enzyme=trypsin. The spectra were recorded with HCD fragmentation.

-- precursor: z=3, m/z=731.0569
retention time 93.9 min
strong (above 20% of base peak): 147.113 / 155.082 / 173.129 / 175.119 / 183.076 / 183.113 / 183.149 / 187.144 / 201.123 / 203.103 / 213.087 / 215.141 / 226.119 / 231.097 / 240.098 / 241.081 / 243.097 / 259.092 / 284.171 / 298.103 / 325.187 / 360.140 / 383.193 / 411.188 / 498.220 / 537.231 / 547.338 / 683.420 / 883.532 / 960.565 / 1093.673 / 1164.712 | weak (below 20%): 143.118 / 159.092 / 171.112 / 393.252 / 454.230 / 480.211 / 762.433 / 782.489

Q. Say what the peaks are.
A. 147.113 (y1 +K) | 284.171 (y2 +H) | 683.420 (y6) | 782.489 (y7 +V) | 883.532 (y8 +T) | 1093.673 (y10 +PL) | 547.338 (y10^2) | 1164.712 (y11 +A) | 183.076 (b2 +[-17.0265]-QA) | 298.103 (b3 +D) | 411.188 (b4 +L) | 498.220 (b5 +S) | 480.211 (b5-18) | 537.231 (b6-18) | 155.082 (a2) | 383.193 (a4) | 360.140 (internal TEE)

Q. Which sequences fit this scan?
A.
* [-17.0265]-QADLSGITEEAPLTVSKALHK, 99%

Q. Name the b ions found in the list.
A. b2, b3, b4 and b5.

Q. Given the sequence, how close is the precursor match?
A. The theoretical value, m/z 731.0583, yields a relative error of -2.0 ppm.

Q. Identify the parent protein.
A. Alpha-1-antitrypsin (Spi2-13, B5BV12), residues 342 to 362 (not unique: other genes encoding it, 4).